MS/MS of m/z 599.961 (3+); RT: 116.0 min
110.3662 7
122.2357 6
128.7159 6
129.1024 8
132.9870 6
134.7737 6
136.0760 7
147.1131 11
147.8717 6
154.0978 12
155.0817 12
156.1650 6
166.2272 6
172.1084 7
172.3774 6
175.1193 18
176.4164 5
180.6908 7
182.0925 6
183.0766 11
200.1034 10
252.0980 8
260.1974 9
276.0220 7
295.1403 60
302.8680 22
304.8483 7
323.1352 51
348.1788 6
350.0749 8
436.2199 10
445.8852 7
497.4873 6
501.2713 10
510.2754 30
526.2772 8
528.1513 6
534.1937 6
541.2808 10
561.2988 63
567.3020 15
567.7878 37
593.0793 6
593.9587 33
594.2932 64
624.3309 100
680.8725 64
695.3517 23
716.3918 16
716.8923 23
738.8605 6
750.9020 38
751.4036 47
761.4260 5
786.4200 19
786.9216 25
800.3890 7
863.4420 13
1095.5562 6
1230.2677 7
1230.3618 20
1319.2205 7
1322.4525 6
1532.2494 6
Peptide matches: {"QAS(ph)ALIDRPAPFFER": "99%"}
Elemental formula: C78H121N22O25P; Theoretical neutral mass: 1796.8611 Da; Matched intensity: 58%; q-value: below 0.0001; Residues whose order the peaks leave open: Q1-A2, P9-A10, P11-E14
Peak annotations:
110.3662 7 n/a
122.2357 6 n/a
128.7159 6 n/a
129.1024 8 n/a
132.9870 6 n/a
134.7737 6 n/a
136.0760 7 n/a
147.1131 11 n/a
147.8717 6 n/a
154.0978 12 n/a
155.0817 12 n/a
156.1650 6 n/a
166.2272 6 n/a
172.1084 7 a_2
172.3774 6 n/a
175.1193 18 y_1
176.4164 5 n/a
180.6908 7 n/a
182.0925 6 b_2-H2O
183.0766 11 b_2-NH3
200.1034 10 b_2
252.0980 8 n/a
260.1974 9 n/a
276.0220 7 n/a
295.1403 60 n/a
302.8680 22 n/a
304.8483 7 n/a
323.1352 51 n/a
348.1788 6 y_5++
350.0749 8 b_3-NH3
436.2199 10 n/a
445.8852 7 n/a
497.4873 6 n/a
501.2713 10 y_8-H2O++
510.2754 30 y_8++
526.2772 8 n/a
528.1513 6 n/a
534.1937 6 b_5-NH3
541.2808 10 n/a
561.2988 63 n/a
567.3020 15 p-H3PO4+++
567.7878 37 y_9++
593.0793 6 n/a
593.9587 33 p-H2O+++
594.2932 64 p-H2O+++ M+1
624.3309 100 y_10++
680.8725 64 y_11++
695.3517 23 y_5
716.3918 16 y_12++
716.8923 23 y_12++ M+1
738.8605 6 b_13-H2O++
750.9020 38 y_13-H3PO4++
751.4036 47 y_13-H3PO4++ M+1
761.4260 5 n/a
786.4200 19 y_14-H3PO4++
786.9216 25 y_14-H3PO4++ M+1
800.3890 7 n/a
863.4420 13 y_7
1095.5562 6 n/a
1230.2677 7 n/a
1230.3618 20 n/a
1319.2205 7 n/a
1322.4525 6 n/a
1532.2494 6 n/a

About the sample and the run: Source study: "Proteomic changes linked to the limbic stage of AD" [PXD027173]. Material from Homo sapiens was analysed. Experimental condition: material: brain tissue, entorhinal cortex; clinical group: Alzheimer's disease (Braak stage III-IV); extract: Fe(III)-IMAC phosphopeptide enrichment. Protease used: trypsin. MS instrument: Q Exactive HF | fragmentation: HCD.